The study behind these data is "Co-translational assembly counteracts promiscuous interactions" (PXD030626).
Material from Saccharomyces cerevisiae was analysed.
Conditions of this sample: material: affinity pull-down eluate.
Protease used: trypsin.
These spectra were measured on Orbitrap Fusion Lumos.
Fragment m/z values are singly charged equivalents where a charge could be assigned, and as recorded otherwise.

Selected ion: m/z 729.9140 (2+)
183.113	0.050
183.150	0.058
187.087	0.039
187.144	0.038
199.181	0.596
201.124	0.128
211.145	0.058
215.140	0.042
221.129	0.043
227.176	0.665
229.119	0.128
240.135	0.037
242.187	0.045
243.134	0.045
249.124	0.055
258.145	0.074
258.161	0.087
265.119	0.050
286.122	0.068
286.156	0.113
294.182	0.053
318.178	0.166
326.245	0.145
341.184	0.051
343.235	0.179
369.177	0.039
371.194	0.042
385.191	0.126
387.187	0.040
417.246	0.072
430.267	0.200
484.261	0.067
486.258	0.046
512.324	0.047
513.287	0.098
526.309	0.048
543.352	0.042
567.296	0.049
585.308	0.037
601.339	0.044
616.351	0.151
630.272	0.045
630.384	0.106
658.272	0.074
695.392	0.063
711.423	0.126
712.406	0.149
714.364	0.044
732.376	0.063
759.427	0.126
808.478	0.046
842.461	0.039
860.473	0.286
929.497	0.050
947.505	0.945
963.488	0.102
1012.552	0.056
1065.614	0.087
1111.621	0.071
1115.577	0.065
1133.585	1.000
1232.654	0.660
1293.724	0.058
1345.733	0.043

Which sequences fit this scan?
LIVWSTESLSPVK (almost certain)

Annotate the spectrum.
1133.585 [y10]; 947.505 [y9]; 227.176 [b2]; 1232.654 [y11]; 199.181 [a2]; 860.473 [y8]; 430.267 [y4]; 343.235 [y3]; 326.245 [b3]; 201.124 [internal SL]; 759.427 [y7]; 286.156 [internal VW]; 630.384 [y6]; 258.161 [internal VW-CO]; 1115.577 [y10-H2O]; 929.497 [y9-H2O]; 183.113 [internal SL-H2O]; 567.296 [y10++]; 512.324 [b4]; 1345.733 [y12]; 543.352 [y5]; 842.461 [y8-H2O]

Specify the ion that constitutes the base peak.
The identity of the m/z 1133.585 peak is y10: the last 10 residues (WSTESLSPVK), charge 1+.

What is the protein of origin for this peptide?
Ribosomal RNA-processing protein 9 (RRP9, Q06506), residues 260 to 272.

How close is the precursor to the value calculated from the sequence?
Since the calculated m/z is 729.9138, the error works out to +0.3 ppm.

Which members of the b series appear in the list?
b2, b3 and b4.